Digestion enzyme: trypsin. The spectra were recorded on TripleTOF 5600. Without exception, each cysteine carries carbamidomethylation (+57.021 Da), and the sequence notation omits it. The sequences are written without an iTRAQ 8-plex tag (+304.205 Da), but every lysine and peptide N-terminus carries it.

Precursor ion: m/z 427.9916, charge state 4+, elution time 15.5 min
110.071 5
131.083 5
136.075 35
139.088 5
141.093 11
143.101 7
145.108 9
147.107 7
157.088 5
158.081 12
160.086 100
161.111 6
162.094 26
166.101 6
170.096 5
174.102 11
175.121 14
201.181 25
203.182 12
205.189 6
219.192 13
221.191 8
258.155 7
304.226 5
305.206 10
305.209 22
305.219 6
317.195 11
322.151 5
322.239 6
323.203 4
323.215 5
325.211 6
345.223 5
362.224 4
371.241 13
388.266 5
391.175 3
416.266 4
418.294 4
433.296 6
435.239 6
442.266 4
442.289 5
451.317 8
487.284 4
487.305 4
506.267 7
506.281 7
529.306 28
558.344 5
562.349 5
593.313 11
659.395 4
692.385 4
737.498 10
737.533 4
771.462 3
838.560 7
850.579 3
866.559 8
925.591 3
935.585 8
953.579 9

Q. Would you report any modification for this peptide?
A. Yes, the peptide bears oxidation on M8.

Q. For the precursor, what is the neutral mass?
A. Result 1707.937 Da; calc: (m/z − 1.00728) × 4.

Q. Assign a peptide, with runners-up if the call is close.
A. KESYSALM[+15.9949]R
Posterior probability: 0.99

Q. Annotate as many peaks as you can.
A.
136.075: immonium Y
175.121: y(1)
258.155: y(2)-CH4SO
322.151: y(2)
371.241: y(3)-CH4SO
435.239: y(3)
506.281: y(4)
593.313: y(5)
838.560: a(2)
866.559: b(2)
925.591: a(3)
935.585: b(3)-H2O
953.579: b(3)

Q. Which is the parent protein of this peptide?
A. Plectin (Plec, Q9QXS1), residues 800 to 808.

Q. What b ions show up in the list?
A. b2 and b3.

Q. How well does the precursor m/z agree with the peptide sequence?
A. Theory gives m/z 427.9933; the error is then -3.9 ppm.